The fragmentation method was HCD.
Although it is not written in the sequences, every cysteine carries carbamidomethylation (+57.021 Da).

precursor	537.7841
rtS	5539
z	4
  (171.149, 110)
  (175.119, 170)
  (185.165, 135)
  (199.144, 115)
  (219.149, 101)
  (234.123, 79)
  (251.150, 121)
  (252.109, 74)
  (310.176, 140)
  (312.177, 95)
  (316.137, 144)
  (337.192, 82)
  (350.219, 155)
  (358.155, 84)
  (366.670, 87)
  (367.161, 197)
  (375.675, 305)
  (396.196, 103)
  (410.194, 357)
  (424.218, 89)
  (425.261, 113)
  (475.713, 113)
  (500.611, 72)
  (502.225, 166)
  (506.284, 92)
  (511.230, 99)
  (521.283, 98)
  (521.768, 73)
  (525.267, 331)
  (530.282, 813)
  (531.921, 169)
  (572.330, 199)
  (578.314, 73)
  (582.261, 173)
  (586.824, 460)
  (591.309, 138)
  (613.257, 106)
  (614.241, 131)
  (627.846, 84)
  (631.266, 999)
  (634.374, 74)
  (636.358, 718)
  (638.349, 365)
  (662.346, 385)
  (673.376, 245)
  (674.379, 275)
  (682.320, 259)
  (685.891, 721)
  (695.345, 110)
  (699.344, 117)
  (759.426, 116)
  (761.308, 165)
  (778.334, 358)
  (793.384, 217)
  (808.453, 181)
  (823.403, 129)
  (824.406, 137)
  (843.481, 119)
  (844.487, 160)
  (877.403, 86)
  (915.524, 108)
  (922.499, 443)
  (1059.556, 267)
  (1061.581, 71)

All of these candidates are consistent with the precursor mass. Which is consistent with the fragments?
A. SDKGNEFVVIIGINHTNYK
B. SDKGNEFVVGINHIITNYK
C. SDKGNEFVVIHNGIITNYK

The answer is C. Matches among the b and y ions: 14 for A, 14 for B and 18 for C.

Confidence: near certain, 99%
Annotation: 310.176 y2 +YK, 424.218 y3 +N, 525.267 y4 +T, 638.349 y5 +I, 808.453 y7 +GI, 922.499 y8 +N, 1059.556 y9 +H, 530.282 y9++, 586.824 y10++ +I, 636.358 y11++ +V, 685.891 y12++ +V, 759.426 y13++ +F, 502.225 b5, 631.266 b6 +E, 316.137 b6++, 778.334 b7 +F, 877.403 b8 +V, 699.344 b13++, 521.768 y9-NH3++, 578.314 y10-NH3++, 627.846 y11-NH3++, 613.257 b6-H2O, 614.241 b6-NH3, 761.308 b7-NH3, 171.149 int. VV-CO, 199.144 int. VV, 251.150 int. IH, 252.109 int. HN, 350.219 int. VIH